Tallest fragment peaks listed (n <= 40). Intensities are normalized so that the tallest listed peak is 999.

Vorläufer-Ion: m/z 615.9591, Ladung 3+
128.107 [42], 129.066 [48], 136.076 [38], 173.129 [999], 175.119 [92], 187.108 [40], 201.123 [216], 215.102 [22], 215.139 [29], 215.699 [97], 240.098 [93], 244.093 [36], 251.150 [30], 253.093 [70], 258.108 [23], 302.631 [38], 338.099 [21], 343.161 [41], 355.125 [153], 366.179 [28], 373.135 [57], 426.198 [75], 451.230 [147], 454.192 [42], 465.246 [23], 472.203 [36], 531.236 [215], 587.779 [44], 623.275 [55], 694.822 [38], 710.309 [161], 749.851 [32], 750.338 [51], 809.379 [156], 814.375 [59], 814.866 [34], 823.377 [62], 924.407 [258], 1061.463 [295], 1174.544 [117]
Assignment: SLEQDVIHDVSGDFER - 99%
Chemical formula: C78H120N22O30
Calculated monoisotopic mass: 1844.8541 Da
Error: +0.8 ppm
Explained intensity: 91%
Bonds covered: 10 of 15
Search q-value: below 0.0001
Source protein: Annexin (EmuJ_000244000, A0A087W210)
Position in protein: 139-154
Organism: Echinococcus multilocularis
Precursor neutral mass: 1844.855 Da
Residues the ladder does not order: S1-L2, E3-Q4, D5-V6, G12-D13, F14-E15
Ions assigned:
128.107 [42] ?, 129.066 [48] ?, 136.076 [38] ?, 173.129 [999] a2, 175.119 [92] y1, 187.108 [40] int(VS), 201.123 [216] b2, 215.102 [22] int(DV), 215.139 [29] ?, 215.699 [97] ?, 240.098 [93] int(EQ-18), 244.093 [36] int(QD), 251.150 [30] int(IH), 253.093 [70] int(HD), 258.108 [23] int(EQ), 302.631 [38] ?, 338.099 [21] ?, 343.161 [41] int(QDV), 355.125 [153] int(EQD-18), 366.179 [28] int(IHD), 373.135 [57] int(EQD), 426.198 [75] ?, 451.230 [147] y3, 454.192 [42] y8-17^2, 465.246 [23] int(DVIH), 472.203 [36] int(EQDV), 531.236 [215] y9^2, 587.779 [44] y10^2, 623.275 [55] y5, 694.822 [38] y12^2, 710.309 [161] y6, 749.851 [32] y13-18^2, 750.338 [51] y13-17^2, 809.379 [156] y7, 814.375 [59] y14-18^2, 814.866 [34] y14-17^2, 823.377 [62] y14^2, 924.407 [258] y8, 1061.463 [295] y9, 1174.544 [117] y10

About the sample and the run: The sample analysed here came from Echinococcus multilocularis. The study characterises the proteome of in vitro grown Echinococcus multilocularis metacestodes, comparing vesicle tissue, vesicle fluid and conditioned culture medium, plus vesicle fluid from infected mice, and uses targeted proteomics to follow uptake of HA-tagged antigen B subunits. Sample conditions: material: metacestode vesicle tissue; method: nanoLC C18, Q Exactive, data-dependent label-free. Proteolysis: trypsin. The peptide ions were fragmented by HCD.